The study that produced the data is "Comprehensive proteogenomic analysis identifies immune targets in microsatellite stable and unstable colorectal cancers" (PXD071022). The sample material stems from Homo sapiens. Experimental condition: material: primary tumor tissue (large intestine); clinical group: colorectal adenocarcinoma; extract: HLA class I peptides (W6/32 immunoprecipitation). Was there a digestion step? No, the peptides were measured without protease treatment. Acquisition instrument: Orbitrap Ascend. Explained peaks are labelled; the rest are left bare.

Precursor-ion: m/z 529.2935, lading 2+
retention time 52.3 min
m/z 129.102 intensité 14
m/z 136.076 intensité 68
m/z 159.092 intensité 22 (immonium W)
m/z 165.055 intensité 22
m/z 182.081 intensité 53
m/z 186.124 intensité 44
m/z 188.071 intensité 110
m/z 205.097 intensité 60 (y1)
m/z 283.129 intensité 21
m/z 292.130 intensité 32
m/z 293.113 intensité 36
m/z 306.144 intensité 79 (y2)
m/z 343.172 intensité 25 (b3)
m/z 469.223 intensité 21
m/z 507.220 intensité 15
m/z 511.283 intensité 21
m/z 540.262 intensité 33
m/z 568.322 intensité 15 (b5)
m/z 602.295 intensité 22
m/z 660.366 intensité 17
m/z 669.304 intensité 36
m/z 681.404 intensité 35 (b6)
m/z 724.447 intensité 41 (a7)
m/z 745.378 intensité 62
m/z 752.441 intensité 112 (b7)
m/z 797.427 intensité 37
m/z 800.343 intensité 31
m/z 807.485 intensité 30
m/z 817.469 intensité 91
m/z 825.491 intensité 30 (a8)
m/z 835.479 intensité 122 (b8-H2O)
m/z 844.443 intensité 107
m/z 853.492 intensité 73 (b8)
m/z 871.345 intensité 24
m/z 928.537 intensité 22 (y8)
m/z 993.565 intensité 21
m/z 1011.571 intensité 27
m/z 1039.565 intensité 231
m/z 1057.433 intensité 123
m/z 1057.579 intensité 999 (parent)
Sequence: EGRPKLATW [0.99]
PTMs: none; Molecular formula: C48H76N14O13; Theoretical neutral mass: 1056.5716 Da; Precursor error: +0.8 ppm; Bonds covered: 6 of 8; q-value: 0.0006; Protein match: Glutathione S-transferase theta-1 (GSTT1, P30711); Residues: 186-194; Organism: Homo sapiens; Precursor neutral mass: 1056.572 Da; Order taken from the database: G2-R3, P4-K5